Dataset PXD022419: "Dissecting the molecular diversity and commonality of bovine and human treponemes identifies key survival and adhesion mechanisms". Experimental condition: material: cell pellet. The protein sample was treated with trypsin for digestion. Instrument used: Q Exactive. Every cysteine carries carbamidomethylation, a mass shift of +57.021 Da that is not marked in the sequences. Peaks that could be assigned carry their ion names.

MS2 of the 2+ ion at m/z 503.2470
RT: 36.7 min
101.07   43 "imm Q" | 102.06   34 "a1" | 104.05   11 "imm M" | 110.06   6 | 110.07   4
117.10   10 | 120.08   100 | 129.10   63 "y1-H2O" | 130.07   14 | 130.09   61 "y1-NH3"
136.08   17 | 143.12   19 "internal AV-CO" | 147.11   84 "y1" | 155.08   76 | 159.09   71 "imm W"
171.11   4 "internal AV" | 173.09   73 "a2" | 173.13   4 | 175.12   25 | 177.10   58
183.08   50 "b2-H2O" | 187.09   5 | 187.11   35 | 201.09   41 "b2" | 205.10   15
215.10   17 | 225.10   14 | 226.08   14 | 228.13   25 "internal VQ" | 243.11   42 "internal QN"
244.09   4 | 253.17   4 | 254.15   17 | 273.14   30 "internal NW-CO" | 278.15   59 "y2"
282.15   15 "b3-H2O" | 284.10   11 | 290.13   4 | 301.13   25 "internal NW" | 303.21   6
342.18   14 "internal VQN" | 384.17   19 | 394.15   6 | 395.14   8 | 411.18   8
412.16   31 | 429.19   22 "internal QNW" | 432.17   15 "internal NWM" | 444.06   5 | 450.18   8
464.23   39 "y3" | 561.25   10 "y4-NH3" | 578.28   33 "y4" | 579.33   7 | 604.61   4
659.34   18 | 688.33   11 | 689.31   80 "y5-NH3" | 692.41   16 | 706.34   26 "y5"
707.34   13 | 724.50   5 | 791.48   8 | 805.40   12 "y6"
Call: EAVQNWMK [99%]
Formula: C44H68N12O13S | Explained intensity: 62% | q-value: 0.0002 | From protein: cysteine-S-conjugate beta-lyase (HMPREF9195_01017, A0AA87TF61) | Observed mass: 1004.479 Da | Stretches of unproven order: E1-A2